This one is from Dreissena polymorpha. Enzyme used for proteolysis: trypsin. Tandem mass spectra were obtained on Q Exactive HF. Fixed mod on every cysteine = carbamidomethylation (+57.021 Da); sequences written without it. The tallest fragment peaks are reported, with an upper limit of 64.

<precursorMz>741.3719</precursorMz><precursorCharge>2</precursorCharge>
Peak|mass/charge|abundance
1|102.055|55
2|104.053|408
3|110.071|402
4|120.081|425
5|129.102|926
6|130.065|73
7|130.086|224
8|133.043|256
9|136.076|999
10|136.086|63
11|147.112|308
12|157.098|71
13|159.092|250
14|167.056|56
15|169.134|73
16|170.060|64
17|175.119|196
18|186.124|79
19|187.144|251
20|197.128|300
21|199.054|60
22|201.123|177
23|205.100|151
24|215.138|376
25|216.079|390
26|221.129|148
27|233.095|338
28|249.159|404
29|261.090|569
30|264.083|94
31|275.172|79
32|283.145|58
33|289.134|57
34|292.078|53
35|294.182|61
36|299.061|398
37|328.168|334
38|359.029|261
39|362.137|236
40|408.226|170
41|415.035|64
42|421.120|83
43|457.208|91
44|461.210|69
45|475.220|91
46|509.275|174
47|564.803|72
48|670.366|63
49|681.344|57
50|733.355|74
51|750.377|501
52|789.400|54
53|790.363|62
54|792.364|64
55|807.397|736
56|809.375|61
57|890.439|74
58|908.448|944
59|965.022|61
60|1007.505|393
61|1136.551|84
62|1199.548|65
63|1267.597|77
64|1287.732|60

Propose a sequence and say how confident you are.
LTMEVTGPGSTNFK, high

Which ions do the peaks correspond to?
y1 = 147.112, y2 = 294.182, y3 = 408.226, y4 = 509.275, y7 = 750.377, y8 = 807.397, y9 = 908.448, y10 = 1007.505, y11 = 1136.551, y12 = 1267.597, b2 = 215.138, b4 = 475.220, y1-H2O = 129.102, y1-NH3 = 130.086, y7-NH3 = 733.355, y8-H2O = 789.400, y8-NH3 = 790.363, y9-H2O = 890.439, b2-H2O = 197.128, b3-H2O = 328.168, b4-H2O = 457.208, a2 = 187.144, int VT = 201.123, int TM-CO = 205.100, int TM = 233.095, int ME = 261.090, int TME = 362.137, imm(E) = 102.055, imm(M) = 104.053, imm(F) = 120.081

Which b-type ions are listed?
b2 and b4.

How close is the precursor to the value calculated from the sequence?
Theoretical m/z 741.3689; mass error +4.1 ppm.